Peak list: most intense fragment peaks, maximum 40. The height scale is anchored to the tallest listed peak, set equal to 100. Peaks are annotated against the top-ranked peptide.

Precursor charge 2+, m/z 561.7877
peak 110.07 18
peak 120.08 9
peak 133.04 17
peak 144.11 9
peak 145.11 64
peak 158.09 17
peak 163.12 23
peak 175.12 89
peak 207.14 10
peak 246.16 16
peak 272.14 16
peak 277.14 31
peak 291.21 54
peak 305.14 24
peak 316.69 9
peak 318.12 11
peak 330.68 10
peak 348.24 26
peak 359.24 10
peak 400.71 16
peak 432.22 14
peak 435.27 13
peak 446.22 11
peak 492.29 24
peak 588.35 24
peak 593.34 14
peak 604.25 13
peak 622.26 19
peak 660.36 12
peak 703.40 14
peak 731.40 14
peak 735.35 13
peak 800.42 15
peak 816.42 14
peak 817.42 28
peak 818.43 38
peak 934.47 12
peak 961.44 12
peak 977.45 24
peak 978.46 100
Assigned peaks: 133.04: immonium C(cam), 145.11: whole tag, 158.09: y1-17, 175.12: y1, 272.14: y2-17, 277.14: a1, 305.14: b1, 400.71: y7-18(2+), 588.35: y5, 604.25: b4-18, 622.26: b4, 735.35: b5, 800.42: y7-18, 818.43: y7
Assignment: [iTRAQ4plex]-C[Carbamidomethyl]TESLVNR (prob. 0.98)
PTMs: an iTRAQ 4-plex tag on the N-terminus and carbamidomethylation on C1 | Molecular formula: C42[13C]3H79N14[15N]O16S | Calculated mass: 1121.5621 Da | Mass error: -1.1 ppm | Neutral mass: 1121.561 Da | Order taken from the database: T2-E3, V6-N7

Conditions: Sampled organism(s): Mus musculus. Recorded for this sample: material: sperm; itraq mix: Cmtm4 knockout and wild type. Proteolytic enzyme: trypsin. The mass spectrometer was Q Exactive.